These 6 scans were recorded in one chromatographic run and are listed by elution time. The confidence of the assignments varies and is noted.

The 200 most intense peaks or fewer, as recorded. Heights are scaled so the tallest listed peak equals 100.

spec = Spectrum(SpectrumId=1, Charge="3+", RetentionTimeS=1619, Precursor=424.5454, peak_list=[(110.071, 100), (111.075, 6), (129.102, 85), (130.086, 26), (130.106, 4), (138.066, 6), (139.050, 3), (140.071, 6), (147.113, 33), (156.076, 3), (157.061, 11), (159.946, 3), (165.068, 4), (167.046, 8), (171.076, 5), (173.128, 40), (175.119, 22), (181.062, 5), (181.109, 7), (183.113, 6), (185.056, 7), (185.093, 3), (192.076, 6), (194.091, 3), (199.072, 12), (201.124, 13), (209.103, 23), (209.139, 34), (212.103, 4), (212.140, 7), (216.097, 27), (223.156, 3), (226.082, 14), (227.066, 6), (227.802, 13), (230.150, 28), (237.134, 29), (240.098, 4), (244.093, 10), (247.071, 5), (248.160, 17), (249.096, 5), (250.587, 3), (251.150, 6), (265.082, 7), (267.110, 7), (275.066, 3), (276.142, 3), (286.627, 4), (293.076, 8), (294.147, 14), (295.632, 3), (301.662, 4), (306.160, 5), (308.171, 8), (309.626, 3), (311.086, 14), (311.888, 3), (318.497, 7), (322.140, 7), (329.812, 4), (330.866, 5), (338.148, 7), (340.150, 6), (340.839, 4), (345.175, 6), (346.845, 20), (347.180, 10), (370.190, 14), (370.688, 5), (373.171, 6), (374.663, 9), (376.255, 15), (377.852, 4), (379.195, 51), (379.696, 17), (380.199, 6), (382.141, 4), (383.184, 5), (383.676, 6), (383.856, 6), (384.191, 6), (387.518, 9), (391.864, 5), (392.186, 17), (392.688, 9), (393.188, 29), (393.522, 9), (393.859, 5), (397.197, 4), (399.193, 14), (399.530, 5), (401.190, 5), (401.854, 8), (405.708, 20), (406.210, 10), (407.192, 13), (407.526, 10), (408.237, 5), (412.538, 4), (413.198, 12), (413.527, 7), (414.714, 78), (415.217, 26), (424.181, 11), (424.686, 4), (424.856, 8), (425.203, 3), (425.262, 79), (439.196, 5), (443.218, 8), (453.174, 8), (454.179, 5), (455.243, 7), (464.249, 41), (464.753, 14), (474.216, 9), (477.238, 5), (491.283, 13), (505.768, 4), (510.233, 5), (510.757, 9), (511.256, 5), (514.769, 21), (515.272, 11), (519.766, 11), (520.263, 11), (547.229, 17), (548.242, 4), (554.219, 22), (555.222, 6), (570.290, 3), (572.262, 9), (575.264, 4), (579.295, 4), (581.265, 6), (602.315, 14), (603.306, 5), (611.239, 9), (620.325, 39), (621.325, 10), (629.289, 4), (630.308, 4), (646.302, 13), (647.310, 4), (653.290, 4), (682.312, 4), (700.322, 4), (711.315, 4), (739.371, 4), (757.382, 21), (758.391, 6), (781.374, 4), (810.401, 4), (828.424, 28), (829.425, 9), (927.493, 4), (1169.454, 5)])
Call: NETVAHEDKTK [0.99]
Peak annotations:
| m/z | ion |
|---|---|
| 110.071 | imm. H |
| 111.075 | imm. H 13C |
| 129.102 | y1-H2O |
| 130.086 | y1-NH3 |
| 130.106 | y1-H2O 13C |
| 147.113 | y1 |
| 173.128 | internal-TV-CO |
| 181.109 | internal-AH-CO |
| 183.113 | internal-TV-H2O |
| 201.124 | internal-TV |
| 209.103 | internal-AH |
| 216.097 | a2 |
| 226.082 | b2-H2O |
| 227.066 | b2-NH3 |
| 230.150 | y2-H2O |
| 244.093 | b2 |
| 248.160 | y2 |
| 249.096 | internal-HE-H2O |
| 267.110 | internal-HE |
| 301.662 | y5-H2O++ |
| 308.171 | internal-VAH |
| 338.148 | internal-AHE |
| 345.175 | internal-DKT |
| 370.190 | y6-H2O++ |
| 370.688 | y6-H2O++ 13C |
| 373.171 | internal-EDK |
| 376.255 | y3 |
| 379.195 | y6++ |
| 379.696 | y6++ 13C |
| 380.199 | y6++ 13C2 |
| 405.708 | y7-H2O++ |
| 406.210 | y7-H2O++ 13C |
| 414.714 | y7++ |
| 415.217 | y7++ 13C |
| 453.174 | internal-AHED |
| 454.179 | internal-AHED 13C |
| 455.243 | y8-H2O++ |
| 464.249 | y8++ |
| 464.753 | y8++ 13C |
| 474.216 | internal-EDKT |
| 491.283 | y4 |
| 505.768 | y9-H2O++ |
| 510.233 | internal-HEDK |
| 514.769 | y9++ |
| 515.272 | y9++ 13C |
| 570.290 | y10-H2O++ |
| 579.295 | y10++ |
| 602.315 | y5-H2O |
| 620.325 | y5 |
| 621.325 | y5 13C |
| 739.371 | y6-H2O |
| 757.382 | y6 |
| 758.391 | y6 13C |
| 828.424 | y7 |
| 829.425 | y7 13C |
| 927.493 | y8 |

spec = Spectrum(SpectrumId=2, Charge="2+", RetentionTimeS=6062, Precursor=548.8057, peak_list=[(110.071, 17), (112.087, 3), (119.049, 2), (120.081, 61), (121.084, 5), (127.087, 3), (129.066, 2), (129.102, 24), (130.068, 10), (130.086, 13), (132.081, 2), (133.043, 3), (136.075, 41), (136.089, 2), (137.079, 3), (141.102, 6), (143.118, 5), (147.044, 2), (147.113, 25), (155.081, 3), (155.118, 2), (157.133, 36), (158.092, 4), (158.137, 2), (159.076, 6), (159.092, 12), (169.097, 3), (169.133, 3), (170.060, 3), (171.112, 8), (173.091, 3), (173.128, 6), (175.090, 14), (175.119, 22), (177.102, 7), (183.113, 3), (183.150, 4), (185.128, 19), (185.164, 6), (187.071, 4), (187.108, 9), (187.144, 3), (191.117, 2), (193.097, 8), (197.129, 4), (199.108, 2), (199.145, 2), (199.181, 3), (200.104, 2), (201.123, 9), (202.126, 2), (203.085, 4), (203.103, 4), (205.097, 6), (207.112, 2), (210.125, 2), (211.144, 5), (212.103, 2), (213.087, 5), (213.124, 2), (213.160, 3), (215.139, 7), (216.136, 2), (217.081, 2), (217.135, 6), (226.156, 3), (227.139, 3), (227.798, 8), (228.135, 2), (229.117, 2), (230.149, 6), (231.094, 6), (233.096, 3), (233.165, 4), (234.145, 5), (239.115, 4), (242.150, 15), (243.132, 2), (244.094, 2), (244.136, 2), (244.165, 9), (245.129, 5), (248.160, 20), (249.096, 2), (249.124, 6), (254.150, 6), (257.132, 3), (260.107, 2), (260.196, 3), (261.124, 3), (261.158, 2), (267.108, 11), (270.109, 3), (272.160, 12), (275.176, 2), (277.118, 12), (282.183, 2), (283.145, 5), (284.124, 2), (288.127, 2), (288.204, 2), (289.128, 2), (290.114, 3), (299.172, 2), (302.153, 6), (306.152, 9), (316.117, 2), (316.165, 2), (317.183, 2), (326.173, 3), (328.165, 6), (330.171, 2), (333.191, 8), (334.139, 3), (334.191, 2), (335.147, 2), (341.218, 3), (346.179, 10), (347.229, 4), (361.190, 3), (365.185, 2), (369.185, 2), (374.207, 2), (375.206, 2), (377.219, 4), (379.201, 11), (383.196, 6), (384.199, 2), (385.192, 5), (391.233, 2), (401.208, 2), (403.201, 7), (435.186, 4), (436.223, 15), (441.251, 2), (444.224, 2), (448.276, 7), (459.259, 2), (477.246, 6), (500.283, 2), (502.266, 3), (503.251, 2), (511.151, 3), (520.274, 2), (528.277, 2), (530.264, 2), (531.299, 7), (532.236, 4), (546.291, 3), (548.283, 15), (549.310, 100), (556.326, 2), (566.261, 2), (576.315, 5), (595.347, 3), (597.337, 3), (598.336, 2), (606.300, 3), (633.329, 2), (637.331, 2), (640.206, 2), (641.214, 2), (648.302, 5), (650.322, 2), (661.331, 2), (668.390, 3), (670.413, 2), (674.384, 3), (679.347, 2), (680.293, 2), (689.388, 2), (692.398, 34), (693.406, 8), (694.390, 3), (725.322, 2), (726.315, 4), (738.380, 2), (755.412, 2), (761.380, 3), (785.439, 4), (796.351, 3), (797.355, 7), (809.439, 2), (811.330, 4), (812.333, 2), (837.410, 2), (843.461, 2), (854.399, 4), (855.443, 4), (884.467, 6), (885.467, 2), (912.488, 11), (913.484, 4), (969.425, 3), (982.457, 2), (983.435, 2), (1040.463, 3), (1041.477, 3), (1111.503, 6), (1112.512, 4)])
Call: ALGYPFTLSK [0.99]
Peak annotations:
| m/z | ion |
|---|---|
| 120.081 | imm. F |
| 121.084 | imm. F 13C |
| 129.102 | y1-H2O |
| 130.086 | y1-NH3 |
| 136.075 | imm. Y |
| 137.079 | imm. Y 13C |
| 147.113 | y1 |
| 157.133 | a2 |
| 158.137 | a2 13C |
| 185.128 | b2 |
| 216.136 | y2-H2O |
| 234.145 | y2 |
| 242.150 | b3 |
| 328.165 | internal-PFT-H2O |
| 346.179 | internal-PFT |
| 347.229 | y3 |
| 448.276 | y4 |
| 459.259 | internal-PFTL |
| 502.266 | b5 |
| 546.291 | internal-PFTLS |
| 595.347 | y5 |
| 674.384 | y6-H2O |
| 692.398 | y6 |
| 693.406 | y6 13C |
| 912.488 | y8 |
| 913.484 | y8 13C |

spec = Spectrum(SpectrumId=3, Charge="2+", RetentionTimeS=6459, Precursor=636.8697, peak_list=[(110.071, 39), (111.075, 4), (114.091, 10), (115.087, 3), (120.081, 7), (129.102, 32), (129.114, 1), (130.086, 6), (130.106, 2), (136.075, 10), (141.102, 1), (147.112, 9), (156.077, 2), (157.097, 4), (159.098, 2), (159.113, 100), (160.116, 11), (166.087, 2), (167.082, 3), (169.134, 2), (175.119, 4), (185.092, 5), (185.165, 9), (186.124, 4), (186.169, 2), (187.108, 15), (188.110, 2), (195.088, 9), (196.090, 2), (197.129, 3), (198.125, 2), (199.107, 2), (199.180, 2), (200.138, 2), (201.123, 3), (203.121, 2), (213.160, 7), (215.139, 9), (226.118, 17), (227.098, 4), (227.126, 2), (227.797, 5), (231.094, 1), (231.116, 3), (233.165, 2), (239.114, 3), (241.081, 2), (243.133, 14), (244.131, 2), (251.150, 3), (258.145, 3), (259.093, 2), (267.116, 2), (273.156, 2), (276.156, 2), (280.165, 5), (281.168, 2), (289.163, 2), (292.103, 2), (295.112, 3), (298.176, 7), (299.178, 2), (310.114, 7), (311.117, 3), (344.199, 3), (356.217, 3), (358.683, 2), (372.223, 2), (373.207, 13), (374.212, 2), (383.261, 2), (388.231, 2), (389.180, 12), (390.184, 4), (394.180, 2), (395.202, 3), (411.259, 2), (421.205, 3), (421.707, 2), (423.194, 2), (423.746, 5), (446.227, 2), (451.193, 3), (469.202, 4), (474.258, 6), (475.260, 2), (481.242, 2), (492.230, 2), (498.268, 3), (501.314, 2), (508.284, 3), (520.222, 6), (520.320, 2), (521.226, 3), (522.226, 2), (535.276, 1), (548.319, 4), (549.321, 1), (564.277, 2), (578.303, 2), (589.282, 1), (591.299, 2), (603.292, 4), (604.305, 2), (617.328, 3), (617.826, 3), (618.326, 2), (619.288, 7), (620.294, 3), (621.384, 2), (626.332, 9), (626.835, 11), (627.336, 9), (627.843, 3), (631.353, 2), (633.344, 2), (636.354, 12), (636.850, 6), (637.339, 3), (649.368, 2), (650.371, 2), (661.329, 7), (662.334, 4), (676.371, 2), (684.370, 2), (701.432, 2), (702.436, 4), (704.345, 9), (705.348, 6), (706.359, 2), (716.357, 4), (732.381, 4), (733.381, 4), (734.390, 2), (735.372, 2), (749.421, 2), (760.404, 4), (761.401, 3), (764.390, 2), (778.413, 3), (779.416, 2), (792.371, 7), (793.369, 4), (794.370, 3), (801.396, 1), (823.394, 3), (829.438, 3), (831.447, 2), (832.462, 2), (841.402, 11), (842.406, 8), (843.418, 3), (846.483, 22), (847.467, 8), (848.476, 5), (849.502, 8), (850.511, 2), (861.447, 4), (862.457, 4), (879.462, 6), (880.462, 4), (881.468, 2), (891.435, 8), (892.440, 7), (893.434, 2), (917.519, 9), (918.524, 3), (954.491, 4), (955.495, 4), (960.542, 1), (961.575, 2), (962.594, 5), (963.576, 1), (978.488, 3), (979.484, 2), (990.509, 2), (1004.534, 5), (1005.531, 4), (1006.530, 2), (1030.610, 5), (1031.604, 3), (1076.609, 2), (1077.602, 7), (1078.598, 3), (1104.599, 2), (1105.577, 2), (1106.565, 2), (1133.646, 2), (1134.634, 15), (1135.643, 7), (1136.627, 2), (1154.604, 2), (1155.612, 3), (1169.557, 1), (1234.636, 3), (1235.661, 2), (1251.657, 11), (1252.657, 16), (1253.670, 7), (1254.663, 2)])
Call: LEIAPQIYGLR [0.90]
Peak annotations:
| m/z | ion |
|---|---|
| 129.114 | imm. R |
| 136.075 | imm. Y |
| 175.119 | y1 |
| 215.139 | a2 |
| 243.133 | b2 |
| 356.217 | b3 |
| 423.746 | y7++ |
| 508.284 | y4 |
| 749.421 | y6 |
| 846.483 | y7 |
| 917.519 | y8 |
| 918.524 | y8 13C |
| 1030.610 | y9 |
| 1031.604 | y9 13C |

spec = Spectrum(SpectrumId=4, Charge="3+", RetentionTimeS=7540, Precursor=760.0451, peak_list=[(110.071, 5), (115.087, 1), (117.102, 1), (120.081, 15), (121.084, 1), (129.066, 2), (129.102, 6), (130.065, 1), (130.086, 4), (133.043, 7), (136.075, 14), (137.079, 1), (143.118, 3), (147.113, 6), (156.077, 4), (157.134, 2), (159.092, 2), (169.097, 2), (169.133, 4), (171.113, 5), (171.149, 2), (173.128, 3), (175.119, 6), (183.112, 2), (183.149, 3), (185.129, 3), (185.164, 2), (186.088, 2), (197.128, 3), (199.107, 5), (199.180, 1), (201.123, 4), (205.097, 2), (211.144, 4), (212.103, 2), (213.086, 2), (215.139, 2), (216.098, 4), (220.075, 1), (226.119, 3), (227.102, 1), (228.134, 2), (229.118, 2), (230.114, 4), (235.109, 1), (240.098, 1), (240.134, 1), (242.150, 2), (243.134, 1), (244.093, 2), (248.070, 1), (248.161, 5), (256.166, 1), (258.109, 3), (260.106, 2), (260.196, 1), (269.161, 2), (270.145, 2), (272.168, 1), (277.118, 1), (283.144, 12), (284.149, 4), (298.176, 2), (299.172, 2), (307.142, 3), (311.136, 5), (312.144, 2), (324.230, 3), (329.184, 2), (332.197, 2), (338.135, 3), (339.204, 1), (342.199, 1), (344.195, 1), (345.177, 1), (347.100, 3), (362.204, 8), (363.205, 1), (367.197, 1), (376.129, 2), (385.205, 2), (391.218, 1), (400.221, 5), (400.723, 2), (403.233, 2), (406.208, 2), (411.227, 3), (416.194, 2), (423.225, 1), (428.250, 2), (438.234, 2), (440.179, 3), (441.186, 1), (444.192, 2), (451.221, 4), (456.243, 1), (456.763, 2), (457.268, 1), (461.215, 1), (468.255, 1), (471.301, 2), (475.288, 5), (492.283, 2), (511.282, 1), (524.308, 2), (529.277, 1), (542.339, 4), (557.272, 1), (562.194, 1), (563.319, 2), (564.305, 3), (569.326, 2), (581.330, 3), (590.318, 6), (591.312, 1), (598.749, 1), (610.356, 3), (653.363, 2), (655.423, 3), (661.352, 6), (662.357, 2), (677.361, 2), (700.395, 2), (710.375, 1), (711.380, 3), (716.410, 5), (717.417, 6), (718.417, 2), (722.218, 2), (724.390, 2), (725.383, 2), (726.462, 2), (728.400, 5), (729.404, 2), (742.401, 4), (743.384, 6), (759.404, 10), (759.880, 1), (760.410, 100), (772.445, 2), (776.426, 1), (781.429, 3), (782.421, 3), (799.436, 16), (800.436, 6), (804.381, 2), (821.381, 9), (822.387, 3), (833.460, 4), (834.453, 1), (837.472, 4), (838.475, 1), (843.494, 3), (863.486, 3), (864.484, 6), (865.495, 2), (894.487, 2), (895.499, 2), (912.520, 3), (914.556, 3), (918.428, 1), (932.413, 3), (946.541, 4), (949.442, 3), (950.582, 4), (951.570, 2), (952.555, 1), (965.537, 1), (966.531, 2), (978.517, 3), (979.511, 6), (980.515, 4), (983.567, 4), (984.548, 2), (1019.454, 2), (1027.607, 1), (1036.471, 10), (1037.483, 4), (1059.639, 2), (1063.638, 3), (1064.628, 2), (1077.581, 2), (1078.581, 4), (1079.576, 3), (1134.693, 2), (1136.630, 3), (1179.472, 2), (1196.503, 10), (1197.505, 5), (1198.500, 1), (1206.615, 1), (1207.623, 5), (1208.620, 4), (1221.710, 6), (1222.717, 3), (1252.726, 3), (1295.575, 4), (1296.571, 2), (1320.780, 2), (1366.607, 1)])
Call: QEPLLFALAVC[Carbamidomethyl]SQC[Carbamidomethyl]ADINTK [0.99]
Peak annotations:
| m/z | ion |
|---|---|
| 120.081 | imm. F |
| 121.084 | imm. F 13C |
| 129.102 | y1-H2O |
| 130.086 | y1-NH3 |
| 133.043 | imm. C(cam) |
| 147.113 | y1 |
| 230.114 | a2 |
| 240.098 | b2-H2O |
| 248.161 | y2 |
| 256.166 | internal-ALA |
| 258.109 | b2 |
| 324.230 | internal-PLL |
| 329.184 | internal-INT |
| 332.197 | internal-LFA |
| 338.135 | b3-NH3 |
| 344.195 | y3-H2O |
| 345.177 | y3-NH3 |
| 347.100 | internal-C[Carbamidomethyl]AD |
| 362.204 | y3 |
| 363.205 | y3 13C |
| 376.129 | internal-C[Carbamidomethyl]SQ |
| 403.233 | internal-FALA |
| 451.221 | b4-NH3 |
| 471.301 | internal-PLLF |
| 475.288 | y4 |
| 563.319 | b5-H2O |
| 564.305 | b5-NH3 |
| 581.330 | b5 |
| 590.318 | y5 |
| 655.423 | internal-PLLFAL |
| 661.352 | y6 |
| 662.357 | y6 13C |
| 728.400 | b6 |
| 729.404 | b6 13C |
| 781.429 | b7-H2O |
| 799.436 | b7 |
| 800.436 | b7 13C |
| 821.381 | y7 |
| 822.387 | y7 13C |
| 895.499 | b8-NH3 |
| 912.520 | b8 |
| 932.413 | y8-NH3 |
| 949.442 | y8 |
| 966.531 | b9-NH3 |
| 1019.454 | y9-NH3 |
| 1036.471 | y9 |
| 1037.483 | y9 13C |
| 1179.472 | y10-NH3 |
| 1196.503 | y10 |
| 1197.505 | y10 13C |
| 1198.500 | y10 13C2 |
| 1295.575 | y11 |
| 1296.571 | y11 13C |
| 1366.607 | y12 |
Looks chimeric with: YFEVDFPMIVTR (2+), giving y1 175.119, b3 440.179, y6 716.410, y7 863.486, y9 1077.581, y10 1206.615

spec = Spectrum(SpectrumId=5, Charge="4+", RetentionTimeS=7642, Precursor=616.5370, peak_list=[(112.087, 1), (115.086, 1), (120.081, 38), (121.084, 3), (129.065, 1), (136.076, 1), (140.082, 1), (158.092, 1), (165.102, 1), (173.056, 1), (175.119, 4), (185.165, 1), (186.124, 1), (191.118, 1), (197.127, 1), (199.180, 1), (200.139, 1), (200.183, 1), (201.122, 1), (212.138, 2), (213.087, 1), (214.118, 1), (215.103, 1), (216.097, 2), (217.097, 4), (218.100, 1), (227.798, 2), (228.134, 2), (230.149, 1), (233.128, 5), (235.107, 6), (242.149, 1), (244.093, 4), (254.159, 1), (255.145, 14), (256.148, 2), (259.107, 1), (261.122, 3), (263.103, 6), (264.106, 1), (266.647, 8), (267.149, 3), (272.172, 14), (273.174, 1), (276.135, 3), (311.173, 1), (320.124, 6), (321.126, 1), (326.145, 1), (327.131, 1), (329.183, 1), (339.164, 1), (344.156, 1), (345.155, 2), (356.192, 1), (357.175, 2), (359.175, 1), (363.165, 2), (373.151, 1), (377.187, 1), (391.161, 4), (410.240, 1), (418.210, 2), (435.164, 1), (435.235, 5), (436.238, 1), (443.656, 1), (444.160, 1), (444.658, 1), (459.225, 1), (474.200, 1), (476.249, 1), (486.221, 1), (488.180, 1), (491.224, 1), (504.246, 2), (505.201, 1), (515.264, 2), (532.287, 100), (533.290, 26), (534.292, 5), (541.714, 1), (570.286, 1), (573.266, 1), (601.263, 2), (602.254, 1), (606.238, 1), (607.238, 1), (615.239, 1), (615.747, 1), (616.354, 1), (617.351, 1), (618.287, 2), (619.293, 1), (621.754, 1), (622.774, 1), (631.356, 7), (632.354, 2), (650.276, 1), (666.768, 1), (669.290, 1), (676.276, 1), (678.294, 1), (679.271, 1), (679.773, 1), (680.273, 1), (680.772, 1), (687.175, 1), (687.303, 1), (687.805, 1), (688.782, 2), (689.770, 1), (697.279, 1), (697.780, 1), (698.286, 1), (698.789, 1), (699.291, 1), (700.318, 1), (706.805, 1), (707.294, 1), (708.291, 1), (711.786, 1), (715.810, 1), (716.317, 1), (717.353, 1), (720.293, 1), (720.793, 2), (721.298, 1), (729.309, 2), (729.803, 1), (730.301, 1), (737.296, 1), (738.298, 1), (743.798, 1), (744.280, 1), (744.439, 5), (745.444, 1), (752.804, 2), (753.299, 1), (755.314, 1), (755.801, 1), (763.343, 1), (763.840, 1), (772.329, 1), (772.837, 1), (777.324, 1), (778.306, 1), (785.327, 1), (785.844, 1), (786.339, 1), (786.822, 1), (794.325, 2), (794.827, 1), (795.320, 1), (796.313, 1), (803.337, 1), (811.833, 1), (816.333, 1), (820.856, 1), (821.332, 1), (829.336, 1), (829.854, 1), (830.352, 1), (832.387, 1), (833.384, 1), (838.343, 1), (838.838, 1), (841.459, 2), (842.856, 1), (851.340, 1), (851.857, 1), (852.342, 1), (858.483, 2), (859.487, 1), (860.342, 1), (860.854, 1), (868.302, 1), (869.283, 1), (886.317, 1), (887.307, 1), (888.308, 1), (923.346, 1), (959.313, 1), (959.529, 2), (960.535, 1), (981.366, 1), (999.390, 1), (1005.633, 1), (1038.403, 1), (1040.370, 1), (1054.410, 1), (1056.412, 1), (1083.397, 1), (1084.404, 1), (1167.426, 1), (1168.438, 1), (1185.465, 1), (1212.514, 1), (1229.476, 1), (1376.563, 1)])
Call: SRC[Carbamidomethyl]SSIGVQDSEFPDHQPYPR with an M+1 precursor [0.25] / DYDPEDWLQVDGATGRIQTQR [0.25]
More than one sequence is compatible with the scan.
Peak annotations (top candidate):
| m/z | ion |
|---|---|
| 112.087 | imm. R-NH3 |
| 120.081 | imm. F |
| 121.084 | imm. F 13C |
| 136.076 | imm. Y |
| 158.092 | y1-NH3 |
| 175.119 | y1 |
| 200.139 | internal-VQ-CO |
| 201.122 | internal-SI |
| 213.087 | internal-PD |
| 216.097 | internal-QD-CO |
| 228.134 | internal-VQ |
| 233.128 | internal-PY-CO |
| 244.093 | internal-QD |
| 254.159 | y2-H2O |
| 255.145 | y2-NH3 |
| 256.148 | y2-NH3 13C |
| 261.122 | internal-PY |
| 266.647 | y4++ |
| 267.149 | y4++ 13C |
| 272.172 | y2 |
| 273.174 | y2 13C |
| 418.210 | y3-NH3 |
| 435.235 | y3 |
| 436.238 | y3 13C |
| 515.264 | y4-NH3 |
| 532.287 | y4 |
| 533.290 | y4 13C |
| 534.292 | y4 13C2 |
| 763.343 | b20+++ |

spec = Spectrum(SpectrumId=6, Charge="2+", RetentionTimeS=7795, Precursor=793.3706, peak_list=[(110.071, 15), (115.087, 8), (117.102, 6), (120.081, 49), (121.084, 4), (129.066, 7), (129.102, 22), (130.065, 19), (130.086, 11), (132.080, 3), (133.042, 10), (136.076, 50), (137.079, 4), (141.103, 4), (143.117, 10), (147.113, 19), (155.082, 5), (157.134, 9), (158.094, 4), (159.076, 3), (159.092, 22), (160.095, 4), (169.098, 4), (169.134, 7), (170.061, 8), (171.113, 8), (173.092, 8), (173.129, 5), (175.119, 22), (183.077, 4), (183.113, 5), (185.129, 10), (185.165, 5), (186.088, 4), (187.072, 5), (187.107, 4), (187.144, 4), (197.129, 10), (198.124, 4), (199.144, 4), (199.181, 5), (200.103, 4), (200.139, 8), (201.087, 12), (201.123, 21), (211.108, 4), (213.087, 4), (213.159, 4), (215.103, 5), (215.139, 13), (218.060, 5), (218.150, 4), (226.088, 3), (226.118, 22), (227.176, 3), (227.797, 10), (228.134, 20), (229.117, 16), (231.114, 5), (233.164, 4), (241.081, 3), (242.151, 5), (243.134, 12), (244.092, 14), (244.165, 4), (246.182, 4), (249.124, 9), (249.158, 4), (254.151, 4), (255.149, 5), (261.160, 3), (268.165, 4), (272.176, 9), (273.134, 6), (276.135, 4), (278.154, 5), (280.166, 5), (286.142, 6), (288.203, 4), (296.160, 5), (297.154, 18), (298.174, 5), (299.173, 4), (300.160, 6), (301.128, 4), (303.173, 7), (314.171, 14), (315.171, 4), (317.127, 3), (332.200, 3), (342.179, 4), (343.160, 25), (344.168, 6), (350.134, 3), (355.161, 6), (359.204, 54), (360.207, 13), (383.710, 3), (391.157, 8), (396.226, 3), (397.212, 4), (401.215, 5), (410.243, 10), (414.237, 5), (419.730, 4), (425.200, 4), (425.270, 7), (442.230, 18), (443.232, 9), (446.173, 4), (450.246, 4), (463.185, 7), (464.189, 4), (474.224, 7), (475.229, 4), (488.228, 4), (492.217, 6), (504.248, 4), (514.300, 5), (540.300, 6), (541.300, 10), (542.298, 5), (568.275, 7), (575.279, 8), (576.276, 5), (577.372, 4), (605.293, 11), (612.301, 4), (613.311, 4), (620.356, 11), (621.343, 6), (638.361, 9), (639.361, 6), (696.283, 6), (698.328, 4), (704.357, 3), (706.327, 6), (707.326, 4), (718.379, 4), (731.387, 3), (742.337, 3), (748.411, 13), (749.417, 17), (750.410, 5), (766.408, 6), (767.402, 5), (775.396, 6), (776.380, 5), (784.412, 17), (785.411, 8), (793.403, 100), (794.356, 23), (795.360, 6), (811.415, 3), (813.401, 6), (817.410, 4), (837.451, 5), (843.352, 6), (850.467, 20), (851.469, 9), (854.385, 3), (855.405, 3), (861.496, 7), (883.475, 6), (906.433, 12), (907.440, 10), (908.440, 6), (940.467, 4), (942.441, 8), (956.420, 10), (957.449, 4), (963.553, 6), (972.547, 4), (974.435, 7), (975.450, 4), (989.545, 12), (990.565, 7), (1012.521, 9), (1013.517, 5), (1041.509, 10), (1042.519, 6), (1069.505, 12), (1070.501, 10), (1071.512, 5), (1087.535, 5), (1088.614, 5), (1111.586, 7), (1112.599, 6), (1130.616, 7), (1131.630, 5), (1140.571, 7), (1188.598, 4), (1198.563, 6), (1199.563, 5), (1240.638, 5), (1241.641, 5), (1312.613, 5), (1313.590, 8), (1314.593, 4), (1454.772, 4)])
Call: DLGC[Carbamidomethyl]VVEGYMALMK [0.90]
Peak annotations:
| m/z | ion |
|---|---|
| 129.102 | y1-H2O |
| 130.086 | y1-NH3 |
| 133.042 | imm. C(cam) |
| 136.076 | imm. Y |
| 137.079 | imm. Y 13C |
| 147.113 | y1 |
| 201.123 | a2 |
| 211.108 | b2-H2O |
| 229.117 | b2 |
| 278.154 | y2 |
| 286.142 | b3 |
| 446.173 | b4 |
| 813.401 | y7 |
| 942.441 | y8 |
| 1041.509 | y9 |
| 1042.519 | y9 13C |
| 1140.571 | y10 |
Looks chimeric with: VQDVVPQALLDQYLSMTDPSR (3+), giving y1 175.119, b2 228.134, b3 343.160, y3 359.204, b4 442.230, b5 541.300, y5 575.279, b7 766.408, b8 837.451, y8 906.433

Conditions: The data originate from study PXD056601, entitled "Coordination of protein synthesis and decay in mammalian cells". Taxonomy: Mus musculus. Protein cleavage by trypsin. The fragmentation method was HCD, and the measurements were made on Orbitrap Exploris 480.